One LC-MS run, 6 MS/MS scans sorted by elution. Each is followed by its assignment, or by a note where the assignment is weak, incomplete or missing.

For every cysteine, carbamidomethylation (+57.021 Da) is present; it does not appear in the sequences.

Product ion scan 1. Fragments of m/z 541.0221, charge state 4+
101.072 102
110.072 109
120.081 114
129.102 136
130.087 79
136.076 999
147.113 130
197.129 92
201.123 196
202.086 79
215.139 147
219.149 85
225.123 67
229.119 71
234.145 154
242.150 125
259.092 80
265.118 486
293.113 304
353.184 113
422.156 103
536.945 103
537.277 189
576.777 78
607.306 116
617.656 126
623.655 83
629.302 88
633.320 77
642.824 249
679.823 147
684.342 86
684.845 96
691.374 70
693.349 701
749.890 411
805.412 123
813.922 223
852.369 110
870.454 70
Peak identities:
y1 +K: 147.113
y2 +S: 234.145
y6: 691.374
y11^2: 607.306
y12^2 +A: 642.824
y13^2 +T: 693.349
y14^2 +I: 749.890
y15^2 +Q: 813.922
y16^2 +L: 870.454
y17^3 +E: 623.655
b2 +YE: 293.113
b3 +E: 422.156
y1-18: 129.102
y1-17: 130.087
y13-18^2: 684.342
y15-17^2: 805.412
a2: 265.118
int(IT-18): 197.129
int(IT): 215.139
int(LQ): 242.150
int(EE): 259.092
imm. Q: 101.072
imm. H: 110.072
imm. Y: 136.076
y13-18^2 13C: 684.845
Ranking:
- YEELQITAGRHGDSVRN[+0.9840]SK 99%
Monoisotopic mass: 2160.0560 Da; Mass error: +1.5 ppm; Bond coverage: 10 of 18; Source protein: Keratin, type II cytoskeletal 1 (KRT1, P04264); Measured neutral mass: 2160.059 Da

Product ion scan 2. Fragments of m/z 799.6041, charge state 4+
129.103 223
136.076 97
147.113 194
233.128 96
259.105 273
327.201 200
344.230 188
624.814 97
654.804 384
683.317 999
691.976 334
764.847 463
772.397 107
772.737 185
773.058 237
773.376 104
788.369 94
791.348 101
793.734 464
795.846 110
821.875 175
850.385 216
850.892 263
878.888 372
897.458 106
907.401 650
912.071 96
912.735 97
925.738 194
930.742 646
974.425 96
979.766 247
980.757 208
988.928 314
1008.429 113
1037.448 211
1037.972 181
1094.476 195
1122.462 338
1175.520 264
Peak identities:
y15^2: 654.804
y16^2 +G: 683.317
y17^2 +Y: 764.847
y18^2 +N: 821.875
y19^2 +G: 850.385
y20^2 +G: 878.888
y21^2 +G: 907.401
y22^2 +Y: 988.928
y23^2 +P: 1037.448
y23^3: 691.976
y25^2 +GG: 1094.476
y31^3: 930.742
y32^3 +F: 979.766
b3 +SGN: 259.105
b10: 1008.429
b12 +GG: 1122.462
imm. Y: 136.076
y19^2 13C: 850.892
Ranking:
- SGNFGGSRNMGGPYGGGNYGPGGSGGSGGYGGRSR 90%
Monoisotopic mass: 3194.3721 Da; Mass error: +4.7 ppm; Bond coverage: 12 of 34; Source protein: Heterogeneous nuclear ribonucleoproteins A2/B1 (HNRNPA2B1, P22626); Measured neutral mass: 3194.387 Da

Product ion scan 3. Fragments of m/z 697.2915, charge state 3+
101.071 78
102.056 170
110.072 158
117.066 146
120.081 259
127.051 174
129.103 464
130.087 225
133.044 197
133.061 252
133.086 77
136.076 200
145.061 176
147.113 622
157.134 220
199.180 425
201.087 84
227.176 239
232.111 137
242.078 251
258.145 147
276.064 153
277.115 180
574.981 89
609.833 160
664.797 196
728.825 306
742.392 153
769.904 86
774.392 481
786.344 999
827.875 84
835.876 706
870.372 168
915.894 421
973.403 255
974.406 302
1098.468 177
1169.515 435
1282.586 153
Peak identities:
y1 +K: 147.113
y10^2: 664.797
y11^2 +Q: 728.825
y12^2 +D: 786.344
y13^2 +V: 835.876
y14^2 +C: 915.894
y15^2 +D: 973.403
b2 +GS: 145.061
y1-18: 129.103
y1-17: 130.087
y2-17: 258.145
b2-18: 127.051
b3-18: 242.078
a2: 117.066
int(DC): 276.064
imm. Q: 101.071
imm. E: 102.056
imm. F: 120.081
imm. C(cam): 133.044
Ranking:
- GSDCVDQFRAMQECMQK 90%
Monoisotopic mass: 2088.8486 Da; Mass error: +2.0 ppm; Bond coverage: 7 of 16; Source protein: Mitochondrial intermembrane space import and assembly protein 40 (CHCHD4, Q8N4Q1); Measured neutral mass: 2088.853 Da

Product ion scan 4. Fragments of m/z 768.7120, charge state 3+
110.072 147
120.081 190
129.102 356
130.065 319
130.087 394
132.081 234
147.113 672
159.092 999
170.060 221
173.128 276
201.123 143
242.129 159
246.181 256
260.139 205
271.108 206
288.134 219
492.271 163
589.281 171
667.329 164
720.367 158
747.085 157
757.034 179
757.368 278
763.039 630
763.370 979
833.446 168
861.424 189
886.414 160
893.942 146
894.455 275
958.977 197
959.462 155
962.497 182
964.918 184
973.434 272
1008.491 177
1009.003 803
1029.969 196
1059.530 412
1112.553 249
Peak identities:
y1 +K: 147.113
y2 +V: 246.181
y6: 720.367
y7 +I: 833.446
y8 +E: 962.497
y14^2: 893.942
y16^2 +TE: 1009.003
y17^2 +T: 1059.530
b2 +WT: 288.134
b15^2: 973.434
b16^2 +L: 1029.969
y1-18: 129.102
y1-17: 130.087
y12-17^2: 757.368
b15-17^2: 964.918
a2: 260.139
precursor-17^3: 763.039
imm. H: 110.072
imm. F: 120.081
imm. W: 159.092
precursor-17^3 13C: 763.370
Ranking:
- WTTEQQQRFHEICSNLVK 99%
Monoisotopic mass: 2303.1117 Da; Mass error: +1.1 ppm; Bond coverage: 9 of 17; Source protein: ADP-ribosylation factor-like protein 6-interacting protein 1 (ARL6IP1, Q15041); Measured neutral mass: 2303.114 Da

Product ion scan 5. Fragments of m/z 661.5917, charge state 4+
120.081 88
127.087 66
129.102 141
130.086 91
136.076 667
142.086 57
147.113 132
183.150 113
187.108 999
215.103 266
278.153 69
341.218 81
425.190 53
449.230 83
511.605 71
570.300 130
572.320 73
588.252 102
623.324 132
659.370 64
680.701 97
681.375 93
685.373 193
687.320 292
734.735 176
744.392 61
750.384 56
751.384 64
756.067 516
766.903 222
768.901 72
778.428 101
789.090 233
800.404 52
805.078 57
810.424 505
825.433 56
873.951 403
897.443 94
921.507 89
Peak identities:
y1 +K: 147.113
y2 +M: 278.153
y3 +M[+15.9949]: 425.190
y4 +Y: 588.252
y5 +V: 687.320
y6 +I: 800.404
y7^2 +P: 449.230
y17^3: 680.701
y19^3 +PE: 756.067
y20^3 +Y: 810.424
b2 +DV: 215.103
b15^2: 873.951
y1-18: 129.102
y1-17: 130.086
y5-64: 623.324
a2: 187.108
imm. Y: 136.076
Ranking:
- DVYPEPPRRTPVQPNPIVYM[+15.9949]MK 80%
- DVYPEPPRRTPVQPNPIVYMM[+15.9949]K 10%
Localization is not certain.
Source protein: NADH dehydrogenase [ubiquinone] 1 beta subcomplex subunit 10 (NDUFB10, O96000); Measured neutral mass: 2642.338 Da

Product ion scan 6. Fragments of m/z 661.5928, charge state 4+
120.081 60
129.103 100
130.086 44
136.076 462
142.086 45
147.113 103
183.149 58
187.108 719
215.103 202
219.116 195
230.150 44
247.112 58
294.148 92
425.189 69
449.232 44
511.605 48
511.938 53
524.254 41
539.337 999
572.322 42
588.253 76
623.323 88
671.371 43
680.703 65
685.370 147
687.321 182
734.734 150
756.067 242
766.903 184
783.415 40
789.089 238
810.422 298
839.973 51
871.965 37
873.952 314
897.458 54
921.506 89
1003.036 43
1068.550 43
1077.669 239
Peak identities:
y1 +K: 147.113
y2 +M[+15.9949]: 294.148
y3 +M: 425.189
y4 +Y: 588.253
y5 +V: 687.321
y7 +PI: 897.458
y7^2: 449.232
y17^3: 680.703
y19^3 +PE: 756.067
y20^3 +Y: 810.422
b2 +DV: 215.103
b15^2: 873.952
y1-18: 129.103
y1-17: 130.086
y2-64: 230.150
y4-64: 524.254
y5-64: 623.323
a2: 187.108
imm. Y: 136.076
Ranking:
- DVYPEPPRRTPVQPNPIVYMM[+15.9949]K 80%
- DVYPEPPRRTPVQPNPIVYM[+15.9949]MK 5%
Localization is not certain.
Source protein: NADH dehydrogenase [ubiquinone] 1 beta subcomplex subunit 10 (NDUFB10, O96000); Measured neutral mass: 2642.342 Da

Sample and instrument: Organism of origin: Homo sapiens. Sample conditions: method: Q Exactive, LC-MS/MS. The peptides come from proteins digested with trypsin. The experiment used HCD for fragmentation.